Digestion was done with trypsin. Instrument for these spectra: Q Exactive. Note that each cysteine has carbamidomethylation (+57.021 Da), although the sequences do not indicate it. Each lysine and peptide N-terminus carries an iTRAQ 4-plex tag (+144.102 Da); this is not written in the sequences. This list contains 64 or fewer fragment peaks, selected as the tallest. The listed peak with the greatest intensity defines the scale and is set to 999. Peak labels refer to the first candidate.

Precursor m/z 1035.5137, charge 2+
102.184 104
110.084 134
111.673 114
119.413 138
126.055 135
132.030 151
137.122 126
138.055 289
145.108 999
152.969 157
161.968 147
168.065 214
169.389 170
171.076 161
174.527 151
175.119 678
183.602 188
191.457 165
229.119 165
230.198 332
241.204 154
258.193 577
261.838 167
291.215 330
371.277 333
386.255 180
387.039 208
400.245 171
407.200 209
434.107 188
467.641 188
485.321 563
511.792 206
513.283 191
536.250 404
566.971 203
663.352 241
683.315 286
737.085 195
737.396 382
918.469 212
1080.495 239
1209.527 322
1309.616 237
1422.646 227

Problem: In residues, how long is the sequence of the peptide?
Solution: Residues: 15.

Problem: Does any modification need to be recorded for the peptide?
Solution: No modifications to list.

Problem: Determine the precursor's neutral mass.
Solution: It comes to 2069.013 Da, via (m/z − 1.00728) × 2.

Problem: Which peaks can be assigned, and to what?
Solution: 175.119 (y1+ +R) | 663.352 (y5+) | 1080.495 (y8+ +QEC) | 1209.527 (y9+ +E) | 1422.646 (y11+ +NV) | 258.193 (b1+ +I) | 371.277 (b2+ +I) | 485.321 (b3+ +N) | 230.198 (a1+) | 145.108 (tag ion)

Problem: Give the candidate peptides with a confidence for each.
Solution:
1. IINYNVEQECNNFLR, probability 0.99

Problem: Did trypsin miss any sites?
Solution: No, none.

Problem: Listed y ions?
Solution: y1, y5, y8, y9 and y11.